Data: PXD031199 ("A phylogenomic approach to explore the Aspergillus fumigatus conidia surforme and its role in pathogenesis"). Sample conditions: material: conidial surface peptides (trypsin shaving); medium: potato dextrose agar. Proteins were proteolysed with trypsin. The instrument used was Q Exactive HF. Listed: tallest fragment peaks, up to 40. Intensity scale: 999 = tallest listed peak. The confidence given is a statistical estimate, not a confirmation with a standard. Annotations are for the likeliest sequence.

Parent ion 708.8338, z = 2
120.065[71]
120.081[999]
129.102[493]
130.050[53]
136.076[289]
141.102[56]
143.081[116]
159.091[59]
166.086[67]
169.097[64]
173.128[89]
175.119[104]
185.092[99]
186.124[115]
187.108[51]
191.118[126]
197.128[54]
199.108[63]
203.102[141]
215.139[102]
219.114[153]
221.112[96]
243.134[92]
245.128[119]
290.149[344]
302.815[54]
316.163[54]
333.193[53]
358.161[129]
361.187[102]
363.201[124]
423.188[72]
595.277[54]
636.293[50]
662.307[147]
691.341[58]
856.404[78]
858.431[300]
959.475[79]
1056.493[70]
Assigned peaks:
  120.081 imm(F)
  290.149 b3
  136.076 imm(Y)
  219.114 int(AF)
  203.102 y2-H2O
  191.118 int(AF-CO)
  143.081 b2
  186.124 int(GK)
  361.187 b4
  221.112 y2
  856.404 y8
  423.188 y4-H2O
  120.065 y1
  1056.493 y10
  333.193 a4
Call: AAFAAEGKTEGYTT [moderate]